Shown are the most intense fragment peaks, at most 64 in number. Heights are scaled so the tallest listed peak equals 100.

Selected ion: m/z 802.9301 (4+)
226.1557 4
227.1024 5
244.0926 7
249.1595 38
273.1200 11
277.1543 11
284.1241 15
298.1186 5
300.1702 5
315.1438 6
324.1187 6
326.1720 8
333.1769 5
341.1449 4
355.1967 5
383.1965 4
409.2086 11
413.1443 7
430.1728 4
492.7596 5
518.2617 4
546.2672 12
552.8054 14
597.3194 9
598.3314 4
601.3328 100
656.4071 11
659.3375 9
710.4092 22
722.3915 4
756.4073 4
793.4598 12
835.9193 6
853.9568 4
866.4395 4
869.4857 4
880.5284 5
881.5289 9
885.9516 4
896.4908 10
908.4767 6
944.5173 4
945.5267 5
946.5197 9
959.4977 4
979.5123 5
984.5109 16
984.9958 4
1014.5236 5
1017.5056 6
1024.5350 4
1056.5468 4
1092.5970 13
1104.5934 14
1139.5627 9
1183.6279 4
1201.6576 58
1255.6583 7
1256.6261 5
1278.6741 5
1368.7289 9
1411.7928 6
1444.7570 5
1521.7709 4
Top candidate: YLGPEVPKEELLWQDPIPPVDHPLIDAK
Conf.: high
Modified residues: none; Elemental formula: C151H230N34O43; Backbone bonds with an ion: 11 of 27; Taxon: Cupriavidus metallidurans; Precursor neutral mass: 3207.691 Da
Explained peaks:
m/z 226.1557: internal PK
m/z 227.1024: internal PE
m/z 244.0926: internal QD
m/z 249.1595: a2+
m/z 277.1543: b2+
m/z 284.1241: internal GPE
m/z 300.1702: internal LW
m/z 315.1438: internal WQ
m/z 326.1720: internal PEV
m/z 333.1769: y3+
m/z 341.1449: internal QDP
m/z 355.1967: internal PKE
m/z 409.2086: internal PPVD
m/z 430.1728: internal WQD
m/z 546.2672: internal PPVDH
m/z 552.8054: y10++
m/z 597.3194: internal PKEEL
m/z 601.3328: y11++
m/z 656.4071: y6+
m/z 659.3375: b6+
m/z 710.4092: internal PKEELL
m/z 793.4598: y7+
m/z 908.4767: y8+
m/z 959.4977: b25+++
m/z 1104.5934: y10+
m/z 1183.6279: y11-H2O+
m/z 1201.6576: y11+
m/z 1255.6583: b11+
m/z 1368.7289: b12+
m/z 1411.7928: y13+

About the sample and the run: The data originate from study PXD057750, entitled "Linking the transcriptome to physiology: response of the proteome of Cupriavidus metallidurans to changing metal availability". Sample species: Cupriavidus metallidurans CH34. Recorded for this sample: medium: Tris-buffered mineral salt medium with sodium gluconate. The peptides come from proteins digested with trypsin. MS instrument: Orbitrap Exploris 480 | fragmentation: HCD.